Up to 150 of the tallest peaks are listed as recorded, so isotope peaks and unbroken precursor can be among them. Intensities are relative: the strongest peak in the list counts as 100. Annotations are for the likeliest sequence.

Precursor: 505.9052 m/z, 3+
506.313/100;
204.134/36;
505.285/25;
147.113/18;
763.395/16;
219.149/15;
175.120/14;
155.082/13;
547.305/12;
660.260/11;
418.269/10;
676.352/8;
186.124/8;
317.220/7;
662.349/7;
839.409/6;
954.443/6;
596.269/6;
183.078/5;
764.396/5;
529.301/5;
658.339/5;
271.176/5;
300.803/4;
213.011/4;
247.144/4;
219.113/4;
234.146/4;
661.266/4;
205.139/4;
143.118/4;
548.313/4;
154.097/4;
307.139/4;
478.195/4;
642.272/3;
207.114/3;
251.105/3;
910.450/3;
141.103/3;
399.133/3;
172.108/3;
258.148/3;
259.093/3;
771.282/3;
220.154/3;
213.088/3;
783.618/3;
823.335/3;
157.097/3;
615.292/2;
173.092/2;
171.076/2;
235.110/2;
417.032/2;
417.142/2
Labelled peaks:
ion	m/z
y1	147.113
y2	204.134
y3	317.220
y4	418.269
y5	547.305
y6	676.352
y7	839.409
y8	954.443
y10(2+)	615.292
y2-H2O	186.124
y5-H2O	529.301
y6-H2O	658.339
b2-NH3	183.078
b4-NH3	417.142
b6-NH3	660.260
b7-NH3	823.335
a2	172.108
internal-EE	259.093
internal-SM(ox)KD	478.195
y2 13C	205.139
y5 13C	548.313
b6-NH3 13C	661.266
Peptide matches:
1) QASM(ox)KDYEETIGK	0.99
Monoisotopic mass: 1514.6923 Da; Matched intensity: 37%; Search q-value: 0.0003; Order not shown by the fragments: Q1-S3, M4-K5

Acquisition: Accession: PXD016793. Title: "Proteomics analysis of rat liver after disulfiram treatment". Species of origin: Rattus norvegicus. Sample details: strain: Sprague-Dawley; material: liver; treatment: none (standard diet alone); dose: 0 mg/kg body weight; medium: standard diet; time: 12 weeks. The digesting enzyme was trypsin. Run on Q Exactive, fragmented with HCD.